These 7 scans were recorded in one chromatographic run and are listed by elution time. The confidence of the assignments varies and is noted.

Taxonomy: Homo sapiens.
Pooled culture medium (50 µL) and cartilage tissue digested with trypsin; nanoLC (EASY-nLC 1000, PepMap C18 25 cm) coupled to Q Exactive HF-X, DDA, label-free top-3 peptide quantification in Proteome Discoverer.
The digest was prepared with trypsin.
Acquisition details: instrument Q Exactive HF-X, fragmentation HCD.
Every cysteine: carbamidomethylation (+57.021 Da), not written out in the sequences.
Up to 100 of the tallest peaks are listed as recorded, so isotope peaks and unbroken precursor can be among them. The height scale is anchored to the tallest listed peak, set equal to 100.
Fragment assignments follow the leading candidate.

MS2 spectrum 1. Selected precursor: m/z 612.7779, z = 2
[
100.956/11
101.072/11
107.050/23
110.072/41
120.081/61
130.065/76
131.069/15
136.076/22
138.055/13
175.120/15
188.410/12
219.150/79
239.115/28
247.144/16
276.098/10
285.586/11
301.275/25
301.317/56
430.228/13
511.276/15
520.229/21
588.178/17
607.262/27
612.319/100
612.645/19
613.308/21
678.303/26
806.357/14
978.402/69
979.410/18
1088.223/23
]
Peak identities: 120.081 = immonium F; 175.120 = y1; 219.150 = a2; 247.144 = b2; 520.229 = y4; 607.262 = y5; 678.303 = y6; 806.357 = y7; 978.402 = y9; 979.410 = y9 isotope
Proposed sequence: FVGDQASGCQR (99%)
Chemical formula: C49H77N17O18S
Bond coverage: 6 of 10
Stretches of unproven order: F1-V2, G3-D4, G8-Q10

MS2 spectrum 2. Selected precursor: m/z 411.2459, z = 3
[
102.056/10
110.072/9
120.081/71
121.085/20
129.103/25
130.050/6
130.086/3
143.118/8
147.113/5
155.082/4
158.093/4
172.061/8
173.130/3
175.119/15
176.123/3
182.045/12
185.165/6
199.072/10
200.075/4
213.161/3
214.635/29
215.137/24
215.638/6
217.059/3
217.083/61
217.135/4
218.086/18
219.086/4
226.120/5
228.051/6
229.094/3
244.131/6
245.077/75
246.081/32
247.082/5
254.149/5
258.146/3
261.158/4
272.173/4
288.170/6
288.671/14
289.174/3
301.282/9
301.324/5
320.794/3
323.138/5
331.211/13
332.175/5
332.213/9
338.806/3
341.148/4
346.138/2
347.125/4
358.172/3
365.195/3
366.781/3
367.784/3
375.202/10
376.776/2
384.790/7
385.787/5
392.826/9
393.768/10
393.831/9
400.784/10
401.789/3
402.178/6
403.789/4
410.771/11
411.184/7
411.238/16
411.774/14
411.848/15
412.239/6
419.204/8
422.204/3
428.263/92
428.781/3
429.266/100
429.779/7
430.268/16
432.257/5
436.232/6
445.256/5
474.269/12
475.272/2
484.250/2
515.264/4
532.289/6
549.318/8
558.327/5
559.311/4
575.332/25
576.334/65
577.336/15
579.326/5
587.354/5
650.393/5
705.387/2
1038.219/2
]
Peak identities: nothing assigned
Proposed sequence: unassigned

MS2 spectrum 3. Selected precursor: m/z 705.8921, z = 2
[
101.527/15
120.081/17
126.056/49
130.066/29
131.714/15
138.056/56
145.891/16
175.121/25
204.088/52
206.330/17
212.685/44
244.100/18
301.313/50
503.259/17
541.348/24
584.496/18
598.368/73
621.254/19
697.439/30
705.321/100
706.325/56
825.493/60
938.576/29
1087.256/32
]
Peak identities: 175.121 = y1; 541.348 = y5; 598.368 = y6; 697.439 = y7; 825.493 = y8; 938.576 = y9
Proposed sequence: GSAEQLQVGPVAVR (90%)
Chemical formula: C60H103N19O20
Bond coverage: 6 of 13
Stretches of unproven order: G1-Q5, P10-V13

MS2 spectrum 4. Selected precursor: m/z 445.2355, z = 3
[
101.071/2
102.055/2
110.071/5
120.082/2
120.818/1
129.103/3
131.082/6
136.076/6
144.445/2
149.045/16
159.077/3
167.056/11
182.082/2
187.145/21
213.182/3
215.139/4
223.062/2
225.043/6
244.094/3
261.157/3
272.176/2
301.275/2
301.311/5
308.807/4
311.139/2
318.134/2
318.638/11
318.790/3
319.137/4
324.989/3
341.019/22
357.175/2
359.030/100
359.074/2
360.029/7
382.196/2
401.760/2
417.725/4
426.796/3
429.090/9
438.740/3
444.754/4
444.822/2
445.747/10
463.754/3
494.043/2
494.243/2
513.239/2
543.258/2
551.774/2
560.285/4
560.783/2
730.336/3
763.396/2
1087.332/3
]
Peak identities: 102.055 = immonium E; 110.071 = immonium H; 129.103 = y1-H2O; 131.082 = y2++; 187.145 = a2; 215.139 = b2; 261.157 = y2; 382.196 = y6++; 438.740 = y7++; 513.239 = y4; 551.774 = y9-NH3++; 560.285 = y9++; 560.783 = y9++ isotope; 763.396 = y6
Proposed sequence: TLNELHLDHNK (65%) or other (35%)

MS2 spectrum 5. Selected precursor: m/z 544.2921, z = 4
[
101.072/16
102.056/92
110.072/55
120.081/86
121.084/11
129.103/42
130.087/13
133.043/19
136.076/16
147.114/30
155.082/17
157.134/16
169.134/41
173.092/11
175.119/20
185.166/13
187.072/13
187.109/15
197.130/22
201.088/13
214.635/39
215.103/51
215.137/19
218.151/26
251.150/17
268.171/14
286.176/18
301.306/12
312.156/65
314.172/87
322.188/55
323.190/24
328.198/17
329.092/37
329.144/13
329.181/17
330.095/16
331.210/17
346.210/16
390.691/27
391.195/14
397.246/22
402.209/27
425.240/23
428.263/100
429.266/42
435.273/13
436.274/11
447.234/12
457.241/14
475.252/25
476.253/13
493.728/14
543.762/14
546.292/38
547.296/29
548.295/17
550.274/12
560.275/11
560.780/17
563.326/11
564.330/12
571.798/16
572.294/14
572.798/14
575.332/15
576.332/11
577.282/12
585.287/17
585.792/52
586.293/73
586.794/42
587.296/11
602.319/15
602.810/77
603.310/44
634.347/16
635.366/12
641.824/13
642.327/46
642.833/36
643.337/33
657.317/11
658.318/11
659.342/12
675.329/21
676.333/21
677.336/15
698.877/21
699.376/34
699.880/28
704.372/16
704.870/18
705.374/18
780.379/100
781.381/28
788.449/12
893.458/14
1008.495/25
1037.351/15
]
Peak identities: nothing assigned
Proposed sequence: not identified

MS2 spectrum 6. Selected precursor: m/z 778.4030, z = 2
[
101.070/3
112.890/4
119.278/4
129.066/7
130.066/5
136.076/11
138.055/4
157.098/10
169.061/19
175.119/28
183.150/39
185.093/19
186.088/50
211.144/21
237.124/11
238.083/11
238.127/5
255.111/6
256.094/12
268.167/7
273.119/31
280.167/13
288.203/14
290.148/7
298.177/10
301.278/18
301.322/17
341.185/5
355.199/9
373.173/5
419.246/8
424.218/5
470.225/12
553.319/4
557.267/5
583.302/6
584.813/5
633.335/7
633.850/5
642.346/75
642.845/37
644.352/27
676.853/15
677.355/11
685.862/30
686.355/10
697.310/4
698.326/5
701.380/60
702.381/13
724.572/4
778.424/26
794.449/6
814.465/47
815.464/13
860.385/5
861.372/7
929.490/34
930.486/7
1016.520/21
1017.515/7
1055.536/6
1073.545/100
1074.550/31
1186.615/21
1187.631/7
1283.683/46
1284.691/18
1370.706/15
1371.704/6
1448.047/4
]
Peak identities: 101.070 = immonium Q; 157.098 = int(SP-CO); 169.061 = b2-NH3; 175.119 = y1; 183.150 = int(PL-CO); 185.093 = int(SP); 186.088 = b2; 211.144 = int(PL); 255.111 = b3-H2O; 256.094 = b3-NH3; 268.167 = int(PLG); 273.119 = b3; 280.167 = int(SPL-H2O); 288.203 = y2; 298.177 = int(SPL); 355.199 = int(SPLG); 373.173 = int(LGSD); 419.246 = y3; 470.225 = int(PLGSD); 584.813 = y11-H2O++; 633.335 = y12-H2O++; 642.346 = y12++; 642.845 = y12++ isotope; 644.352 = y5; 676.853 = y13-H2O++; 677.355 = y13-H2O++ isotope; 685.862 = y13++; 701.380 = y6; 702.381 = y6 isotope; 814.465 = y7; 815.464 = y7 isotope; 929.490 = y8; 930.486 = y8 isotope; 1016.520 = y9; 1017.515 = y9 isotope; 1055.536 = y10-H2O; 1073.545 = y10; 1074.550 = y10 isotope; 1186.615 = y11; 1283.683 = y12; 1284.691 = y12 isotope; 1370.706 = y13; 1371.704 = y13 isotope
Proposed sequence: GQSPLGSDLGPQMLR (99%)
Chemical formula: C65H110N20O22S
Bond coverage: 12 of 14
Stretches of unproven order: G1-Q2, P11-Q12

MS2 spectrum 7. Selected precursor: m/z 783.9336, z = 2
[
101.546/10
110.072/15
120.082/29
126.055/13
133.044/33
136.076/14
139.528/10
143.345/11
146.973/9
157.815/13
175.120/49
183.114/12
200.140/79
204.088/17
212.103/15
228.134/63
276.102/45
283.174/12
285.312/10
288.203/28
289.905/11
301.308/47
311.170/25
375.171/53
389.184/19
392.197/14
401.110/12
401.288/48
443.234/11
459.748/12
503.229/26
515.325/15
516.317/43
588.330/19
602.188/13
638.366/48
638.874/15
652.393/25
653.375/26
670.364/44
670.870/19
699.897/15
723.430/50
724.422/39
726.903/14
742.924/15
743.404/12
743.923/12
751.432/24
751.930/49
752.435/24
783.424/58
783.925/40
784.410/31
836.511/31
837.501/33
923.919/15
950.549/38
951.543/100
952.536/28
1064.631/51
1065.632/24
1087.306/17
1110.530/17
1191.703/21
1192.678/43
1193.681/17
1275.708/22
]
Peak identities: 110.072 = immonium H; 175.120 = y1; 200.140 = a2; 228.134 = b2; 276.102 = int(M[+15.9949]Q); 288.203 = y2; 311.170 = b3-CH4SO; 375.171 = b3; 389.184 = int(LM[+15.9949]Q); 401.288 = y3; 503.229 = b4; 516.317 = y4; 588.330 = y10-NH3++; 638.366 = y11-CH4SO++; 653.375 = y5; 670.364 = y11++; 670.870 = y11++ isotope; 724.422 = y6; 726.903 = y12++; 751.930 = parent-CH4SO++; 752.435 = parent-CH4SO++ isotope; 783.925 = parent++; 837.501 = y7; 951.543 = y8; 1064.631 = y9; 1065.632 = y9 isotope; 1192.678 = y10; 1193.681 = y10 isotope
Proposed sequence: NLM[+15.9949]QLNLAHN[+0.9840]ILR (85%) or NLM[+15.9949]QLN[+0.9840]LAHNILR (10%)
Chemical formula: C67H115N21O20S
Bond coverage: 12 of 12
Stretches of unproven order: none